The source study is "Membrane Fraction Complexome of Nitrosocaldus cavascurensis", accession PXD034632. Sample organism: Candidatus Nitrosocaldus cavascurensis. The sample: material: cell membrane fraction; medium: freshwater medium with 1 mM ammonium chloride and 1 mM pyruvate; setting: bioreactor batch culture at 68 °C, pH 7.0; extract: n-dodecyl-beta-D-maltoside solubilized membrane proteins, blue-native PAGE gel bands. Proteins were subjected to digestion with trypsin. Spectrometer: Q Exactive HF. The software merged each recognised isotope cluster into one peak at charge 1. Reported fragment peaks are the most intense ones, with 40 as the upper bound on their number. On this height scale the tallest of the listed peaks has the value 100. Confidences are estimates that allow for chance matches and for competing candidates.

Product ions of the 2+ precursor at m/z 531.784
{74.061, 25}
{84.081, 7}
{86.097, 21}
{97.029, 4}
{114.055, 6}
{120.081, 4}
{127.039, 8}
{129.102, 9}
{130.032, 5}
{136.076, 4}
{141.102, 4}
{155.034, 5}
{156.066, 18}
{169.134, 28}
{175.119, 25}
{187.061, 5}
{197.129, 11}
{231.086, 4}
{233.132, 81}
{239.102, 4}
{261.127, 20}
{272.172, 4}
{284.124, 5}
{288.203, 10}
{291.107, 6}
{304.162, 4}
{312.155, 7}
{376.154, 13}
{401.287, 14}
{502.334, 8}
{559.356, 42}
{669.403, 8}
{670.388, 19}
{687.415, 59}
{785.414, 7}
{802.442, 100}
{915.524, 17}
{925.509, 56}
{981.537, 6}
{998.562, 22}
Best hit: M(ox)LDQGTLLR
How sure: 0.99
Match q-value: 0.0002; Protein: Putative electron-transfer flavoprotein /FAD-dependent / fixCX-like protein (fixC, A0A2K5AT32); Measured neutral mass: 1061.553 Da; Order not fixed by the main ion series: none
Fragment ions: y1 +R 175.119 | y2 +L 288.203 | y3 +L 401.287 | y4 +T 502.334 | y5 +G 559.356 | y6 +Q 687.415 | y7 +D 802.442 | y8 +L 915.524 | b2 +M(ox)L 261.127 | b3 +D 376.154 | y6-H2O 669.403 | y6-NH3 670.388 | y7-NH3 785.414 | b2-CH4SO 197.129 | b3-CH4SO 312.155 | a2 233.132 | immonium T 74.061 | immonium L/I 86.097